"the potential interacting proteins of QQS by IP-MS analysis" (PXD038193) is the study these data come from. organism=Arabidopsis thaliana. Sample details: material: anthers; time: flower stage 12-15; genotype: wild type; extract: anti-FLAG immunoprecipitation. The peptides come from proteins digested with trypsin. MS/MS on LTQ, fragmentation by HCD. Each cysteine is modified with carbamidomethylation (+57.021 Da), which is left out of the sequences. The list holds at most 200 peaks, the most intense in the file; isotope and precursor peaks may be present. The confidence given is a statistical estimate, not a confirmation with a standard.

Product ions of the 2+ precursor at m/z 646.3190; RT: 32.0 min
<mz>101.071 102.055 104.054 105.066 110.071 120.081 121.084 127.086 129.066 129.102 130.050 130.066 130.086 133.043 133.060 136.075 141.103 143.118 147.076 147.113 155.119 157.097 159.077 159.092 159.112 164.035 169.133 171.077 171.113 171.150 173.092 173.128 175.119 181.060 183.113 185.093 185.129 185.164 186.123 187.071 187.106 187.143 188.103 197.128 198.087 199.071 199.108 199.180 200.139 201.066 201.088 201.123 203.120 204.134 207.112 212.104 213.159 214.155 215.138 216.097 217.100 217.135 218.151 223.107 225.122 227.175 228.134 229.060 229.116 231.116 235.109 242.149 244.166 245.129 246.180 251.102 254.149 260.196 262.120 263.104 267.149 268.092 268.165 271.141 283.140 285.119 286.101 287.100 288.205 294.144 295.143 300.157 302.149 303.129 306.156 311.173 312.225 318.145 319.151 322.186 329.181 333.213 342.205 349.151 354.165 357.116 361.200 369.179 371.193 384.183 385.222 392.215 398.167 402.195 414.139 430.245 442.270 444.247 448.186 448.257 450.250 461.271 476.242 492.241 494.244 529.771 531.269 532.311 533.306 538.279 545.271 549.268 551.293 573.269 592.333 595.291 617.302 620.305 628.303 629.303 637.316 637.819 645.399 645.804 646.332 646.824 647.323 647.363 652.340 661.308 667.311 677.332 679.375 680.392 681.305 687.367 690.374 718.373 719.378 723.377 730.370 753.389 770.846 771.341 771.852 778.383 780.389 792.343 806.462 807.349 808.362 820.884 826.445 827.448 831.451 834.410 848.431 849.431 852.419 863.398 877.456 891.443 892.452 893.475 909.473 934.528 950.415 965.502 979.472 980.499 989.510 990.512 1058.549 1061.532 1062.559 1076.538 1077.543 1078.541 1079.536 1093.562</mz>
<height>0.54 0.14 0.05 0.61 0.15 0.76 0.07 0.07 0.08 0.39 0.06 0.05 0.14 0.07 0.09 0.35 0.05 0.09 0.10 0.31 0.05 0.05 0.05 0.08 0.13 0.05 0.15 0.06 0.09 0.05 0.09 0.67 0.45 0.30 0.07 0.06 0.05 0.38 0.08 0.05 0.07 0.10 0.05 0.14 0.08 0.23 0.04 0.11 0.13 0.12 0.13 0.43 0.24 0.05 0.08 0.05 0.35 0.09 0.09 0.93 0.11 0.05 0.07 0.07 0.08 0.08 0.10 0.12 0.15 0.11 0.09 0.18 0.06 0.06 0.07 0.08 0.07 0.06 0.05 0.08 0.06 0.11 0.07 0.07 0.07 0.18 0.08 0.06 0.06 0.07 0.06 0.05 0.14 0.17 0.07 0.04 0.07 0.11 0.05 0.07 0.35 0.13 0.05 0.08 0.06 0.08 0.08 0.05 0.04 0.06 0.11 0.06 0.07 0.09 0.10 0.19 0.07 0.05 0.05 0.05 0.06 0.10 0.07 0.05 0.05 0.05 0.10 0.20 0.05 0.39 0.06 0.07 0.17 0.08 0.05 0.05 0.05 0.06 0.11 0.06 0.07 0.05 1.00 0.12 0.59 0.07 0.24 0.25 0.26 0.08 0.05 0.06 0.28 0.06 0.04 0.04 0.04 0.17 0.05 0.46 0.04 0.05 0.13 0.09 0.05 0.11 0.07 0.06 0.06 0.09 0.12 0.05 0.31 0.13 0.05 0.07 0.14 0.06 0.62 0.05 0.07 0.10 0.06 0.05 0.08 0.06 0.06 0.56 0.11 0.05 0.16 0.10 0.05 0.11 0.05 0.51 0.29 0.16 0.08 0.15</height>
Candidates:
1. SQSYFFAQSVK - high, 99%
Chemical formula: C60H86N14O18; Theoretical neutral mass: 1290.6245 Da; Share of listed intensity explained: 26%; Backbone bonds with an ion: 9 of 10; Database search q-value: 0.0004; Order taken from the database: S1-Q2
Fragment annotation: imm. Q = 101.071, imm. F = 120.081, imm. F isotope = 121.084, y1-H2O = 129.102, y1-NH3 = 130.086, imm. Y = 136.075, y1 = 147.113, a2 = 188.103, b2-H2O = 198.087, b2-NH3 = 199.071, b2 = 216.097, b2 isotope = 217.100, y2 = 246.180, b3-H2O = 285.119, b3-NH3 = 286.101, b3 = 303.129, y3 = 333.213, y4-NH3 = 444.247, b4-H2O = 448.186, y4 = 461.271, y9-H2O^2 = 529.771, y5 = 532.311, p-H2O^2 = 637.316, p-H2O^2 isotope = 637.819, y6 = 679.375, y7 = 826.445, y7 isotope = 827.448, y8 = 989.510, y8 isotope = 990.512, y9 = 1076.538, y9 isotope = 1077.543
Likely co-fragmented peptide: LVVMSATLEAEK/2 at m/z 645.85, with b2 = 213.159, b3 = 312.225, y8 = 848.431, y9 = 979.472, y10 = 1078.541